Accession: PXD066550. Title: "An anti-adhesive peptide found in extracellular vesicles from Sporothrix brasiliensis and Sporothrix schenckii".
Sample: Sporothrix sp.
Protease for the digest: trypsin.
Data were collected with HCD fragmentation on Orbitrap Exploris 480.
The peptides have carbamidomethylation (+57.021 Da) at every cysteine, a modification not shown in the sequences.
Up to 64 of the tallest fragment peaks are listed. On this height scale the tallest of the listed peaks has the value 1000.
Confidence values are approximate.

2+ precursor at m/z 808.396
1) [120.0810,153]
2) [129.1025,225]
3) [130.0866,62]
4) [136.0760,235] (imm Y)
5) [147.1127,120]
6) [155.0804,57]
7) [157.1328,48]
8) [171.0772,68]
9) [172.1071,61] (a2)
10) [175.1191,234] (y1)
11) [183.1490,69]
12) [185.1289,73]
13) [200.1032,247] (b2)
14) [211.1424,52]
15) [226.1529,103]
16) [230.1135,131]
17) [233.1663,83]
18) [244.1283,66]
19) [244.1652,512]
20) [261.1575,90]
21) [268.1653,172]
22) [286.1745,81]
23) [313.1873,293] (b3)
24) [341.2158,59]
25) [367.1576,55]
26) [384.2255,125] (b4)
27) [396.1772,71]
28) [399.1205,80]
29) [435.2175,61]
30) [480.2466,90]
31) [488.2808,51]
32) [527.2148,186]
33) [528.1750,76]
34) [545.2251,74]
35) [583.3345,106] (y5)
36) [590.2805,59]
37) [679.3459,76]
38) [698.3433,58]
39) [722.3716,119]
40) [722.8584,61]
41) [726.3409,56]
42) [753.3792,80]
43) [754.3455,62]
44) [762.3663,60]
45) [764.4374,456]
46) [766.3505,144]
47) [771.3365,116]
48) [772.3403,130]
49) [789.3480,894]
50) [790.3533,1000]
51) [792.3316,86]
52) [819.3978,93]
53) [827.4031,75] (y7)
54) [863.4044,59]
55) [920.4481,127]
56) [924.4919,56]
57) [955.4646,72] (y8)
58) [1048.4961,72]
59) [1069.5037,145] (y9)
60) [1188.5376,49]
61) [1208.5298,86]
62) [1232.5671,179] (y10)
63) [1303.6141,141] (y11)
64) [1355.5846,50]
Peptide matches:
1. [Carbamyl]-GVLAYNQEDGTLHR: 0.80
Neutral mass: 1614.777 Da